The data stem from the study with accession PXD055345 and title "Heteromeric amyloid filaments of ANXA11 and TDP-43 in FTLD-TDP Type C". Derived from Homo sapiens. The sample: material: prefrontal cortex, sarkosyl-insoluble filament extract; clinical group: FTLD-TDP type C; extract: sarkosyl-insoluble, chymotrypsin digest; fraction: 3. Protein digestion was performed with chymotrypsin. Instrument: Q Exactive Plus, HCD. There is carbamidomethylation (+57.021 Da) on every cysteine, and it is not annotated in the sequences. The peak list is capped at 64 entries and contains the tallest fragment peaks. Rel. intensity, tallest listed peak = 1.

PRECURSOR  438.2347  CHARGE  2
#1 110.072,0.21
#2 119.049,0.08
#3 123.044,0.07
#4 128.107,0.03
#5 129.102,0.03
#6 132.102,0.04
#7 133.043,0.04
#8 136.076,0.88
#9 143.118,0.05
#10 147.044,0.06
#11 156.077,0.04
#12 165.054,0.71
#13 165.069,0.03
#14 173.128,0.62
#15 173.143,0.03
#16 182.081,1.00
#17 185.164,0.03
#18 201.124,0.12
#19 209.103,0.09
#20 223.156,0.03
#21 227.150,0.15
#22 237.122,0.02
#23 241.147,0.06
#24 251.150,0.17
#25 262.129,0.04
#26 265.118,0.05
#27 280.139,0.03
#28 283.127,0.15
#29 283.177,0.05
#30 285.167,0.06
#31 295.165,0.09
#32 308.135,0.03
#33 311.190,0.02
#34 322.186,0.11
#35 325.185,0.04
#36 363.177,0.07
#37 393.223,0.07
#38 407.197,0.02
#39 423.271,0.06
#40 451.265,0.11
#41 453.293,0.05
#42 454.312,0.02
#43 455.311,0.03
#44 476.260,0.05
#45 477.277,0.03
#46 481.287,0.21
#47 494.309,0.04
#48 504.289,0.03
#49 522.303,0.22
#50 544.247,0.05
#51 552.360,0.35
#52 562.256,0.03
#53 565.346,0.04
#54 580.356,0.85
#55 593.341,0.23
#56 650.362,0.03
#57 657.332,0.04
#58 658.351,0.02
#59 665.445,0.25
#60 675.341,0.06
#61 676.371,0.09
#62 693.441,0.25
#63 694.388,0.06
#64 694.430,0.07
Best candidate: SLLHAATY
How sure: confident
Calculated monoisotopic mass: 874.4549 Da | Matched intensity: 53% | Bonds covered: 6 of 7 | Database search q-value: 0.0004 | From protein: Transmembrane protein 33 (TMEM33, P57088) | Position in protein: 119-126
Fragment ions:
y1 +Y: 182.081
y2 +T: 283.127
y5 +HAA: 562.256
y6 +L: 675.341
b2 +SL: 201.124
b4 +LH: 451.265
b5 +A: 522.303
b6 +A: 593.341
b7 +T: 694.388
y2-H2O: 265.118
y4-H2O: 407.197
y5-H2O: 544.247
y6-H2O: 657.332
b5-H2O: 504.289
b7-H2O: 676.371
a2: 173.128
a4: 423.271
a5: 494.309
a6: 565.346
internal HA: 209.103
internal LH-CO: 223.156
internal LH: 251.150
internal HAA: 280.139
internal LHA: 322.186
internal LHAA: 393.223
imm. H: 110.072
imm. Y: 136.076